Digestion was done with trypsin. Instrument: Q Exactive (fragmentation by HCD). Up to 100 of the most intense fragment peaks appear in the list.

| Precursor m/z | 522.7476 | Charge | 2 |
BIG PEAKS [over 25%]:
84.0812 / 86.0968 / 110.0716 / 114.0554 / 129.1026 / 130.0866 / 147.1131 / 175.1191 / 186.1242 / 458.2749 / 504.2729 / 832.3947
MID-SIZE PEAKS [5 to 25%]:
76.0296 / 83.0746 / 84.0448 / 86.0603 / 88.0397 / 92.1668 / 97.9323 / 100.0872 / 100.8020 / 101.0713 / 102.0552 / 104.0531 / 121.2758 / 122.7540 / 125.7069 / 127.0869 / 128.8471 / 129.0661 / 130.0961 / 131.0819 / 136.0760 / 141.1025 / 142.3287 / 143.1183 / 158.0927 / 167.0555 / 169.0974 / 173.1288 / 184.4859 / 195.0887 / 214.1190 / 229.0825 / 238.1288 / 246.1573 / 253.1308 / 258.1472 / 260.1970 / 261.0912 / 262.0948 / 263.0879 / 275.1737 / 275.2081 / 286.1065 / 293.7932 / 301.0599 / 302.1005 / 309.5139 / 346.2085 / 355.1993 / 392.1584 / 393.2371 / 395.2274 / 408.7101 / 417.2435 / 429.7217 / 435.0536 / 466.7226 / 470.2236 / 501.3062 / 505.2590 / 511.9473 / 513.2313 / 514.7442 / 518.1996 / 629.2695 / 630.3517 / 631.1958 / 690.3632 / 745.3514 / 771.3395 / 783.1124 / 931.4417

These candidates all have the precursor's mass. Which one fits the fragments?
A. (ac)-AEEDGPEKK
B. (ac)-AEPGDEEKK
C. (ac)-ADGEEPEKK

Best fit: C
Matched fragment ions of the b and y series: 5 for A, 4 for B and 9 for C.

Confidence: 0.99
Fragment assignments:
imm E-18 84.0448
imm K-17 84.0812
a1 86.0603
imm D 88.0397
imm E 102.0552
b1 114.0554
y1-18 129.1026
y1-17 130.0866
y1 147.1131
b2 229.0825
y2 275.2081
b3 286.1065
y7^2+ 408.7101
y4 501.3062
y5 630.3517
y8 931.4417